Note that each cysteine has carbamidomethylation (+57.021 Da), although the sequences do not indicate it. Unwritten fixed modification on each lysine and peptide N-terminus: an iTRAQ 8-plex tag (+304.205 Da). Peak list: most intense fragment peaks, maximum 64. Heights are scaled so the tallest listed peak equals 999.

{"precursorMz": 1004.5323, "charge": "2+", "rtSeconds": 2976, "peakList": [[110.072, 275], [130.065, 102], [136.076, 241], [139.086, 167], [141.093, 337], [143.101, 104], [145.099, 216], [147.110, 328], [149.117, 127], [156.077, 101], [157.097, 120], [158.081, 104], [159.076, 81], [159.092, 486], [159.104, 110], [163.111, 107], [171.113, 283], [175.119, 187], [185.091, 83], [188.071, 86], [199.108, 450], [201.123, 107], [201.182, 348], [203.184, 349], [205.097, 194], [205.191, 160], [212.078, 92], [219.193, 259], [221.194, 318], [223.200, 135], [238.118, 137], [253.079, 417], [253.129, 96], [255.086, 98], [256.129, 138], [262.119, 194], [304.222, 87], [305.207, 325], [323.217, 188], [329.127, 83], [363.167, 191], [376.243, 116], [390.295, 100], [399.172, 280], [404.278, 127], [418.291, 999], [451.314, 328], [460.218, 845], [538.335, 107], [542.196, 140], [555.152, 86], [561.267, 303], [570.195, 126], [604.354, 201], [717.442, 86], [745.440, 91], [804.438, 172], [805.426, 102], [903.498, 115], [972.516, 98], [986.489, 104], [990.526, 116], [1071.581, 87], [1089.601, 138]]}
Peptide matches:
  LPSSDVSVGTTVTPTGW: very strong
Molecular formula: C82[13C]7H142N21[15N]O30 | Calculated monoisotopic mass: 2007.0467 Da | Error: +1.6 ppm | Bond coverage: 10 of 16 | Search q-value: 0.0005 | Observed mass: 2007.050 Da | Specificity: one end was not made by the enzyme
Fragment matches: 418.291 b1 | 460.218 y4 | 159.092 imm(W) | 561.267 y5 | 205.097 y1 | 262.119 y2 | 363.167 y3 | 804.438 b5 | 256.129 internal PTG | 1089.601 b8 | 238.118 internal PTG-H2O | 990.526 b7 | 903.498 b6 | 390.295 a1 | 972.516 b7-H2O | 1071.581 b8-H2O

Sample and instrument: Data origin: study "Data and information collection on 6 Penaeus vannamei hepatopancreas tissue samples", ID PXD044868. The sample material stems from Penaeus vannamei. Sample conditions: material: hepatopancreas; treatment: white spot syndrome virus infection; time: 12 h post infection. Proteolysis was carried out with trypsin. The mass spectrometer was Q Exactive HF.